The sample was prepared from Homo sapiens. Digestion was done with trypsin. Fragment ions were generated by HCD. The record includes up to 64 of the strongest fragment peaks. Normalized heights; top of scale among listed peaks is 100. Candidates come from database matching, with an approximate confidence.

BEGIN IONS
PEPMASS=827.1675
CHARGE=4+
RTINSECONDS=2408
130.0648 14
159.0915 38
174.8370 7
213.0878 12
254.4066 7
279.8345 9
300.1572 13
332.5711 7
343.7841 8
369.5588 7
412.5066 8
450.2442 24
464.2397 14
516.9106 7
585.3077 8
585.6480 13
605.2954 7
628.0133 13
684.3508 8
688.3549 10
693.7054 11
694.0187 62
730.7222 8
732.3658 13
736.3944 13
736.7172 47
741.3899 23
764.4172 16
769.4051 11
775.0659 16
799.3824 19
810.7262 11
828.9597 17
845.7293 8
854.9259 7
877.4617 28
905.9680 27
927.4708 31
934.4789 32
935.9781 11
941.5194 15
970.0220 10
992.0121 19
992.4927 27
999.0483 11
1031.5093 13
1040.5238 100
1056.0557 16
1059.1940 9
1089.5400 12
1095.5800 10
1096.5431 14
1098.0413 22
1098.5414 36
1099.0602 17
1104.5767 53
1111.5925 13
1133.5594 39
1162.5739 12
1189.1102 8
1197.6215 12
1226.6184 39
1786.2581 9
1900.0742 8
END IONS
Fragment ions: y14++ (764.4172) | y16++ +PE (877.4617) | y16+++ (585.3077) | y17++ +G (905.9680) | y18++ +G (934.4789) | y19++ +N[Deamidated] (992.0121) | y20++ +P (1040.5238) | y20+++ (694.0187) | y21++ +D (1098.0413) | y21+++ (732.3658) | y22++ +A (1133.5594) | b7 (741.3899) | b8 +W (927.4708) | b8++ (464.2397) | b10 +LA (1111.5925) | b11 +D (1226.6184) | y20-H2O++ (1031.5093) | y21-NH3++ (1089.5400) | b11-NH3++ (605.2954) | int DP (213.0878) | int IDA (300.1572) | imm(W) (159.0915) | y21++ isotope (1098.5414)
Top hit: KIDAAQNWLADPN[Deamidated]GGPEGEEQIRGALAEARK [fairly high, 90%]
Modified residues: deamidation on N13 | Molecular formula: C141H225N43O49 | Mass error: -0.8 ppm | Backbone bonds with an ion: 10 of 30 | Source protein: Vinculin (VCL, P18206) | Location: 387-417 | Species: Homo sapiens | Measured neutral mass: 3304.641 Da | Order not fixed by the main ion series: K1-N7, P16-E17, G18-K31